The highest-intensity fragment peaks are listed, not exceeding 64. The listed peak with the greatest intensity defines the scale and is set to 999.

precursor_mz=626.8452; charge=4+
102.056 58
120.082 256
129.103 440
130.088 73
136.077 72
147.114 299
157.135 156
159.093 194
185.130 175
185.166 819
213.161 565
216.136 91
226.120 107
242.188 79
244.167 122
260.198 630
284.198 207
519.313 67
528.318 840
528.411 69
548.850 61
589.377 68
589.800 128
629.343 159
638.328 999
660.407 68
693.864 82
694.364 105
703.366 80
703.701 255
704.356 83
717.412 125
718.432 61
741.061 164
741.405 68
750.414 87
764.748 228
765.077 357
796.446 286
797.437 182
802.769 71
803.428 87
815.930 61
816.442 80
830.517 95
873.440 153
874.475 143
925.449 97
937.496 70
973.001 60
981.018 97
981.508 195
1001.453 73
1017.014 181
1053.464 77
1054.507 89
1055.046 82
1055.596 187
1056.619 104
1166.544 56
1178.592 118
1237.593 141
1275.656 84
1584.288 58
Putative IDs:
  VLALFSKDMLESDPQISRVDIK	very high, 99%
Molecular formula: C111H186N28O35S; Theoretical neutral mass: 2503.3356 Da; Intensity explained: 58%; Cleavages seen: 14 of 21; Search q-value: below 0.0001; Source protein: Disulfide reductase (C3Y92_00565, A0A4P6HJ47); Neutral mass: 2503.352 Da
Identified fragments:
102.056 → imm E
120.082 → imm F
129.103 → y1-H2O
130.088 → y1-NH3
147.114 → y1
157.135 → int LA-CO
185.130 → int LA
185.166 → a2
213.161 → b2
216.136 → int SK
226.120 → int PQ
242.188 → y2-H2O
260.198 → y2
284.198 → b3
519.313 → y9-H2O²⁺
528.318 → y9²⁺
629.343 → y11²⁺
693.864 → y12²⁺
694.364 → y12²⁺ isotope
703.366 → y18³⁺
741.061 → y19³⁺
741.405 → y13-H2O²⁺
750.414 → y13²⁺
764.748 → y20³⁺
765.077 → y20³⁺ isotope
815.930 → y14²⁺
830.517 → y7
873.440 → y15²⁺
937.496 → y16²⁺
981.018 → y17²⁺

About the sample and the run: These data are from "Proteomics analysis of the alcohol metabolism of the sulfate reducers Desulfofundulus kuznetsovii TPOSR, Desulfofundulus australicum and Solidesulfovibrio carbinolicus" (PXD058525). Sample conditions: material: cells; genotype: wild type; treatment: electron donor: ethanol; dose: 20 mM; medium: sulfate basal medium with cobalt and vitamin B12; time: mid-exponential phase. The digesting enzyme was trypsin. Precursors were fragmented using HCD; instrument: Orbitrap Exploris 480.